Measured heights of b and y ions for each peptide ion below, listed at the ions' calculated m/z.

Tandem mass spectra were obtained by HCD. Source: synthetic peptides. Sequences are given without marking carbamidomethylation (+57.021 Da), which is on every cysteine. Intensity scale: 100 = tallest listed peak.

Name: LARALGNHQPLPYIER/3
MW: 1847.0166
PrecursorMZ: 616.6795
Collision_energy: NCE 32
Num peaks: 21
175.119 17 y(1)
185.128 3 b(2)
304.162 2 y(2)
339.184 5 y(5)++
412.267 2 b(4)
417.241 28 b(8)++
417.246 28 y(3)
481.270 53 b(9)++
529.796 3 b(10)++
580.309 2 y(4)
582.372 2 b(6)
586.338 3 b(11)++
662.344 2 y(11)++
677.362 36 y(5)
696.415 24 b(7)
716.396 2 b(13)++
790.446 4 y(6)
833.474 24 b(8)
887.499 100 y(7)
961.533 8 b(9)
1015.557 3 y(8)

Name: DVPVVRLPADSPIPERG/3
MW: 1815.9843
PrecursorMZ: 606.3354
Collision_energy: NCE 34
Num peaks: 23
215.103 9 b(2)
229.622 8 y(4)++
232.140 5 y(2)
312.155 1 b(3)
334.690 9 y(6)++
361.183 2 y(3)
378.206 2 y(7)++
458.236 89 y(4)
571.320 12 y(5)
654.357 5 y(12)++
666.393 1 b(6)
668.373 32 y(6)
703.891 32 y(13)++
753.425 24 y(14)++
755.405 27 y(7)
793.433 4 b(15)++
801.952 100 y(15)++
870.432 5 y(8)
941.469 2 y(9)
1038.521 5 y(10)
1062.594 2 b(10)
1149.626 2 b(11)
1151.605 1 y(11)

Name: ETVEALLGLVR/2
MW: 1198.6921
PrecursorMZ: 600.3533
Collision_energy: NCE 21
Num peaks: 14
175.119 17 y(1)
231.098 19 b(2)
274.187 17 y(2)
387.271 12 y(3)
444.293 100 y(4)
459.209 16 b(4)
485.308 19 y(9)++
557.377 58 y(5)
643.330 16 b(6)
670.461 39 y(6)
741.498 46 y(7)
756.414 24 b(7)
870.541 45 y(8)
969.609 19 y(9)

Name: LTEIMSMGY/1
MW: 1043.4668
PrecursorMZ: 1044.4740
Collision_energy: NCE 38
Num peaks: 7
182.081 10 y(1)
215.139 68 b(2)
239.103 22 y(2)
344.182 100 b(3)
370.143 5 y(3)
457.266 8 b(4)
588.306 1 b(5)

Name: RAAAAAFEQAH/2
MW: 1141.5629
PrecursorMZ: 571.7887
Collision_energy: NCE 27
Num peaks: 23
156.077 100 y(1)
227.114 30 y(2)
228.146 1 b(2)
256.651 1 b(6)++
299.183 1 b(3)
330.185 4 b(7)++
355.172 7 y(3)
370.220 2 b(4)
394.706 12 b(8)++
441.257 3 b(5)
458.735 5 b(9)++
484.215 3 y(4)
494.254 4 b(10)++
512.294 12 b(6)
659.362 12 b(7)
702.321 1 y(6)
773.358 1 y(7)
788.405 18 b(8)
844.395 1 y(8)
915.432 1 y(9)
916.464 19 b(9)
986.469 1 y(10)
987.501 52 b(10)

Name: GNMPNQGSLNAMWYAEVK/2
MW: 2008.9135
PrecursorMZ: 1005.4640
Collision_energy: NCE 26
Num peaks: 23
147.113 5 y(1)
172.072 7 b(2)
246.181 6 y(2)
303.112 3 b(3)
375.224 2 y(3)
446.261 9 y(4)
609.324 13 y(5)
642.266 6 b(6)
795.404 9 y(6)
805.885 2 y(14)++
854.412 100 y(15)++
899.404 2 b(9)
919.932 29 y(16)++
926.444 8 y(7)
976.953 3 y(17)++
997.481 17 y(8)
1111.524 10 y(9)
1215.525 3 b(12)
1224.608 8 y(10)
1311.640 6 y(11)
1368.662 17 y(12)
1496.720 3 y(13)
1707.816 2 y(15)